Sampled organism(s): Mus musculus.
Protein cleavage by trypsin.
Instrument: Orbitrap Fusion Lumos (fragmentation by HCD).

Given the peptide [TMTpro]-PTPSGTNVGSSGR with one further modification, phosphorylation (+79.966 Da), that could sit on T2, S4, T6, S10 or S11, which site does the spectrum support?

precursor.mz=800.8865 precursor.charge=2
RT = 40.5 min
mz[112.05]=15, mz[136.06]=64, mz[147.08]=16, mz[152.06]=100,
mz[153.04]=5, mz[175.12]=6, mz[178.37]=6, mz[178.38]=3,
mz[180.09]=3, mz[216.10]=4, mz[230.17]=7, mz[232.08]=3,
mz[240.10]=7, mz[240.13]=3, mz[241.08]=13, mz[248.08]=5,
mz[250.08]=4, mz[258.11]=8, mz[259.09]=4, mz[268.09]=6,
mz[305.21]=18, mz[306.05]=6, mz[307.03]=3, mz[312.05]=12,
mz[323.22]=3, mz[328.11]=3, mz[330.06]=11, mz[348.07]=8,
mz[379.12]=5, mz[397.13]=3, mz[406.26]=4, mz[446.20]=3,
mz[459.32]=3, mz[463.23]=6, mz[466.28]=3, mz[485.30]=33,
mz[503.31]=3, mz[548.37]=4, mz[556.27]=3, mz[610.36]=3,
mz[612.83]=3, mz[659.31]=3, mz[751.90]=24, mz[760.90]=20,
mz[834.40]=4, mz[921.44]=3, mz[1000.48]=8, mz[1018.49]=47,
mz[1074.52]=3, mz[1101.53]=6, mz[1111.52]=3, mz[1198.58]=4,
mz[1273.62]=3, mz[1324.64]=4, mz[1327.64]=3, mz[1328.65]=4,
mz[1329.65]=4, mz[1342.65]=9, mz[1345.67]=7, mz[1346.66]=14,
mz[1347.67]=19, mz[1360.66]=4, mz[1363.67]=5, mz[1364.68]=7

The modified site is T2, giving [TMTpro]-PT[Phospho]PSGTNVGSSGR. When tested against y10 at 921.44 and y11 at 1018.49, the placement at T2 holds and the placement at S4 does not. A fit to y9 at 834.40, y10 at 921.44 and y11 at 1018.49 is obtained with T2 and not with T6. On the basis of y5 at 463.23, y9 at 834.40 and y11 at 1018.49, the site that fits is T2, not S10.

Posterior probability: 0.99
Peak annotations:
y11	1018.49
b2-H3PO4	485.30
precursor-H3PO4++	751.90
intact tag	305.21
y11-H2O	1000.48
y12-H3PO4	1101.53
y5	463.23
y1	175.12
y9	834.40
y10	921.44
y7-NH3	659.31
y5-NH3	446.20
internal PSGTNV	556.27